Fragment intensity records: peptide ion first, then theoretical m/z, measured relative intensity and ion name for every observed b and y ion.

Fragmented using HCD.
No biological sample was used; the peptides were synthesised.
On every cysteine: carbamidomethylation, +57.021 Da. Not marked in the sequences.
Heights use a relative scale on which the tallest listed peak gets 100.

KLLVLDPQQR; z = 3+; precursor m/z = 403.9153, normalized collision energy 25
175.119 (4.0) y1, 242.186 (3.0) b2, 264.648 (100.0) y4²⁺, 303.178 (19.0) y2, 322.162 (5.0) y5²⁺,
355.270 (9.0) b3, 431.236 (25.0) y3, 454.339 (59.0) b4, 528.289 (99.0) y4, 567.423 (20.0) b5,
643.316 (10.0) y5, 682.450 (24.0) b6, 756.400 (1.0) y6

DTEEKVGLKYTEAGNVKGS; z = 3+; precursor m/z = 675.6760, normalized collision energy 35
106.050 (10.0) y1, 163.071 (13.0) y2, 217.082 (62.0) b2, 291.166 (100.0) y3, 302.135 (8.0) b5²⁺,
346.124 (26.0) b3, 390.235 (17.0) y4, 475.167 (32.0) b4, 504.278 (7.0) y5, 513.249 (2.0) y10²⁺,
561.299 (26.0) y6, 577.296 (8.0) y11²⁺, 582.301 (15.0) b10²⁺, 603.262 (12.0) b5, 632.336 (39.0) y7,
632.825 (6.0) b11²⁺, 633.838 (3.0) y12²⁺, 697.346 (3.0) b12²⁺, 702.330 (38.0) b6, 711.883 (8.0) y14²⁺,
732.864 (5.0) b13²⁺, 759.352 (16.0) b7, 761.379 (30.0) y8, 775.930 (6.0) y15²⁺, 818.397 (19.0) b15²⁺,
840.452 (7.0) y16²⁺, 862.427 (34.0) y9, 867.931 (6.0) b16²⁺, 872.436 (17.0) b8, 904.973 (5.0) y17²⁺,
1000.531 (8.0) b9, 1025.490 (19.0) y10, 1153.585 (3.0) y11, 1264.642 (2.0) b11

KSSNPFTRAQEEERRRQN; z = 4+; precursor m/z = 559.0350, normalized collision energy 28
365.215 (1.0) y5²⁺, 429.736 (2.0) y6²⁺, 558.779 (2.0) y8²⁺, 559.291 (100.0) b10²⁺, 606.310 (2.0) y14³⁺,
673.335 (4.0) y16³⁺, 688.334 (1.0) b12²⁺, 702.346 (16.0) y17³⁺

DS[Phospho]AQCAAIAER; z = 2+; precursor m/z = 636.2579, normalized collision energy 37
175.119 (29.0) y1, 304.162 (10.0) y2, 375.199 (35.0) y3, 488.283 (26.0) y4, 559.320 (43.0) y5,
630.357 (55.0) y6, 790.388 (100.0) y7, 918.446 (30.0) y8, 989.483 (4.0) y9

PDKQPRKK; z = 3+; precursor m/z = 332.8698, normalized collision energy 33
147.113 (8.0) y1, 213.087 (16.0) b2, 264.684 (8.0) y4²⁺, 275.208 (4.0) y2, 328.714 (6.0) y5²⁺,
341.182 (7.0) b3, 392.761 (21.0) y6²⁺, 425.748 (5.0) b7²⁺, 431.309 (5.0) y3, 450.275 (23.0) y7²⁺,
469.241 (7.0) b4, 528.362 (100.0) y4, 656.420 (50.0) y5, 784.515 (12.0) y6, 899.542 (16.0) y7

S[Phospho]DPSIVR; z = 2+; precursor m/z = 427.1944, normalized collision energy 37
175.119 (29.0) y1, 274.187 (13.0) y2, 286.182 (42.0) y5²⁺, 387.271 (20.0) y3, 474.303 (100.0) y4,
571.356 (68.0) y5, 686.383 (1.0) y6

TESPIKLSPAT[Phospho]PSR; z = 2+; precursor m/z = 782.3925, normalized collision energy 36
175.119 (29.0) y1, 231.098 (28.0) b2, 318.130 (15.0) b3, 359.204 (100.0) y3, 667.347 (16.0) y12²⁺,
708.308 (21.0) y6, 769.445 (16.0) b7, 795.340 (17.0) y7, 856.477 (13.0) b8, 908.424 (17.0) y8,
1036.519 (11.0) y9

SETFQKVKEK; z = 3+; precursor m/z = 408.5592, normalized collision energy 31
147.113 (43.0) y1, 217.082 (50.0) b2, 316.211 (2.0) y5²⁺, 318.130 (4.0) b3, 380.240 (11.0) y6²⁺,
404.250 (24.0) y3, 453.774 (36.0) y7²⁺, 503.319 (31.0) y4, 504.298 (100.0) y8²⁺, 568.819 (19.0) y9²⁺,
631.414 (32.0) y5, 759.472 (25.0) y6, 906.541 (4.0) y7

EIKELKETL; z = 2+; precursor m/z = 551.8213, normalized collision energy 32
132.102 (45.5) y1, 233.150 (100.0) y2, 243.134 (16.4) b2, 362.192 (5.5) y3, 371.229 (45.5) b3,
430.758 (89.1) y7²⁺, 435.750 (5.5) b7²⁺, 486.274 (40.0) b8²⁺, 487.300 (29.1) y8²⁺, 490.287 (54.5) y4,
500.271 (50.9) b4, 603.371 (47.3) y5, 613.356 (18.2) b5, 732.414 (50.9) y6, 741.451 (9.1) b6,
860.509 (83.6) y7, 870.493 (14.6) b7, 971.541 (9.1) b8